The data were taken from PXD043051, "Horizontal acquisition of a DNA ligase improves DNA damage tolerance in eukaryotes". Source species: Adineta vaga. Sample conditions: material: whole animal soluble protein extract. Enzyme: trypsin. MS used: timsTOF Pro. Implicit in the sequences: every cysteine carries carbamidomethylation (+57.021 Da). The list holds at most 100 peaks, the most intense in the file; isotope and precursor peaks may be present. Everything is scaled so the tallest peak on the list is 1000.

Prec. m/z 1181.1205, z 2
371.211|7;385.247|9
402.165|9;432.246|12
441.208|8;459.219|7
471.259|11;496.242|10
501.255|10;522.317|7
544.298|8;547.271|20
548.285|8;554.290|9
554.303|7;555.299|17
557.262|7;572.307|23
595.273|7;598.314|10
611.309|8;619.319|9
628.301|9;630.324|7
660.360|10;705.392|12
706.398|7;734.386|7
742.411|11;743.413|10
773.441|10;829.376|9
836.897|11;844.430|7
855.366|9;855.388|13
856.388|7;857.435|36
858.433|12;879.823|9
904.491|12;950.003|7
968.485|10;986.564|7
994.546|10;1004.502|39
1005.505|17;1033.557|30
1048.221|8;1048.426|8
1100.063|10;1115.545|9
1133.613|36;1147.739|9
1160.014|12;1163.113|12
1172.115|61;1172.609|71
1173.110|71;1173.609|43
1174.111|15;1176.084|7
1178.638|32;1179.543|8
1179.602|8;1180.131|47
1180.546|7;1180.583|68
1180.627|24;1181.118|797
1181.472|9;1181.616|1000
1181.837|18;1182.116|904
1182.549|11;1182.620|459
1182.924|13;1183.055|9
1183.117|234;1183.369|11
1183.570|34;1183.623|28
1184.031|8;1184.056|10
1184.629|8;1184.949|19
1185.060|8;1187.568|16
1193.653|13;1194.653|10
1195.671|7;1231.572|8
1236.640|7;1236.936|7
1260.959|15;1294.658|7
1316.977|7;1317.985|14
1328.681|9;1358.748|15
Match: EKNSLGLDFPNLPYLIDGDLK [firm]
Modified residues: none; Formula: C108H169N25O34; Calculated monoisotopic mass: 2360.2264 Da; Precursor mass error: +0.0 ppm; Matched intensity: 76%; Backbone bonds with an ion: 10 of 20; Order not fixed by the main ion series: E1-S4, G6-L7, P10-L12, P13-Y14, G18-K21
Peaks accounted for:
y4 432.25
b4-H2O 441.21
b4 459.22
y5 547.27
b5-H2O 554.29
b5 572.31
b6-H2O 611.31
y6 660.36
b7 742.41
b7 isotope 743.41
y7 773.44
b8 857.44
b8 isotope 858.43
b9 1004.50
b9 isotope 1005.51
y9 1033.56
precursor-H2O++ 1172.12
precursor-H2O++ isotope 1172.61
precursor-H2O++ 2nd isotope 1173.11
precursor-H2O++ 3rd isotope 1173.61
precursor++ 1181.12
precursor++ isotope 1181.62
precursor++ 2nd isotope 1182.12
precursor++ 3rd isotope 1182.62
b12 1328.68